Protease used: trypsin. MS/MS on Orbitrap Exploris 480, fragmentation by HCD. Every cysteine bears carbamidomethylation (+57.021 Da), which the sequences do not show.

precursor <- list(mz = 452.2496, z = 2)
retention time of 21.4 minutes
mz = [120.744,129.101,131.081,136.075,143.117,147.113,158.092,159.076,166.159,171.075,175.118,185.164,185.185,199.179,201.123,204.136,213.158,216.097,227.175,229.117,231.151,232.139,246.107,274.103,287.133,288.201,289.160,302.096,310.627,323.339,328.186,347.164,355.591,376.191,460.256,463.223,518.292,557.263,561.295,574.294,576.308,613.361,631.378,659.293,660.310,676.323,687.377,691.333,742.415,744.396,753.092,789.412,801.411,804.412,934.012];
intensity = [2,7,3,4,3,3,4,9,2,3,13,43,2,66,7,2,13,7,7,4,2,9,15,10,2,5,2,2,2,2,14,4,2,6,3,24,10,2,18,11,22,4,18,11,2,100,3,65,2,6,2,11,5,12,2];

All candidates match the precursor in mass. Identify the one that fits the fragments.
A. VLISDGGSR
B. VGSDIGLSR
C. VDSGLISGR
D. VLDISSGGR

VLDISSGGR, candidate D. The b and y ions that match come to 5 for A, 2 for B, 3 for C and 10 for D.

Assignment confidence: very strong
Fragment ions: y1 175.118; y2 232.139; y3 289.160; y4 376.191; y5 463.223; y6 576.308; y7 691.333; y8 804.412; b2 213.158; b3 328.186; y1-NH3 158.092; a2 185.164